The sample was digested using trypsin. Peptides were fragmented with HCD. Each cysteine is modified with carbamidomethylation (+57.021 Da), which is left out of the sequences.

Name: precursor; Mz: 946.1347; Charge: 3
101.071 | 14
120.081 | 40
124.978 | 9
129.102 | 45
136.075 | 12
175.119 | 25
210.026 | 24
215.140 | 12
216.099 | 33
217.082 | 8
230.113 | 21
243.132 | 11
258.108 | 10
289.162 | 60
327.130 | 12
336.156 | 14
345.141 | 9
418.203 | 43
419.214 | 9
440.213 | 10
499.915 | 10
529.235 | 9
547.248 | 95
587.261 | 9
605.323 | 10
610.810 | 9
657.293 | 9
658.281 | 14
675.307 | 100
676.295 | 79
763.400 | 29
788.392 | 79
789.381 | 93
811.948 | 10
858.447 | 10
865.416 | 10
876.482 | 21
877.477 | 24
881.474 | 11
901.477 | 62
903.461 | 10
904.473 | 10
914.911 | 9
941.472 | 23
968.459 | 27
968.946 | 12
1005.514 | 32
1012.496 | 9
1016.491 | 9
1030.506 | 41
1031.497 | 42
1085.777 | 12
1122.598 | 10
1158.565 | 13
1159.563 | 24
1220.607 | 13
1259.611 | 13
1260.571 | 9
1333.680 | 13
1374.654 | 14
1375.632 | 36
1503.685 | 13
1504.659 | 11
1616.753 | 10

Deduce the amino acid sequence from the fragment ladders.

For precursor m/z 946.1347 and charge 3+: neutral mass 2835.382 Da.

Beginning at water plus a proton (19.018), read the y ions from the C-terminus:
y1 175.119: +156.101 = R
y2 289.162: +114.043 = N
y3 418.203: +129.041 = E
y4 547.248: +129.045 = E
y5 675.307: +128.059 = Q
y6 788.392: +113.085 = L/I
y7 901.477: +113.085 = L/I
y8 1030.506: +129.029 = E
y9 1158.565: +128.059 = Q
y10 1259.611: +101.046 = T
y11 1374.654: +115.043 = D
y12 1503.685: +129.031 = perhaps E
y13 1616.753: +113.068 = L/I
Remainder from the last y ion to MH+: 1219.64 = a gap (residues unknown)

The b ladder begins at 1.007 (a proton) and is read from the N-terminus:
b2 215.140: +214.133 = a gap that fits L/I + T (order open)
b? 605.323: +390.183 = a gap (residues unknown)
b? 763.400: +158.077 = a gap that fits A + S, or G + T (order open)
b? 876.482: +113.082 = L/I
b? 1005.514: +129.032 = E
b? 1220.607: +215.093 = a gap that fits N + T, or Q + S (order open)
b? 1333.680: +113.073 = L/I

Together the steps give {214.133}{390.183}{158.077}LE{215.093}L{129.031}DTQELLQEENR, with each open stretch written as its mass. I and L are not distinguished.

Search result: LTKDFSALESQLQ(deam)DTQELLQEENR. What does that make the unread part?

214.133 Da is LT, whose residues add up to 214.132.
390.183 Da is KDF, whose residues add up to 390.190.
158.077 Da is SA, whose residues add up to 158.069.
215.093 Da is SQ, whose residues add up to 215.091.
129.031 Da is Q(deam), whose residues add up to 129.043.
Whole peptide: calculated 2835.377 Da, measured 2835.382.

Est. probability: 95%
Fragment annotation:
mz,ion
175.119,y1
289.162,y2
418.203,y3
547.248,y4
675.307,y5
788.392,y6
901.477,y7
1030.506,y8
1158.565,y9
1259.611,y10
1374.654,y11
1503.685,y12
1616.753,y13
215.140,b2
605.323,b5
763.400,b7
876.482,b8
1005.514,b9
1220.607,b11
610.810,b11^2
1333.680,b12
789.381,b14^2
968.459,b17^2
529.235,y4-H2O
657.293,y5-H2O
658.281,y5-NH3
1012.496,y8-H2O
1016.491,b18-NH3^2
216.099,SQ internal
217.082,ES internal
230.113,TQ internal
243.132,LE internal
258.108,QE internal
327.130,ESQ-H2O internal
345.141,ESQ internal
101.071,Imm-Q
120.081,Imm-F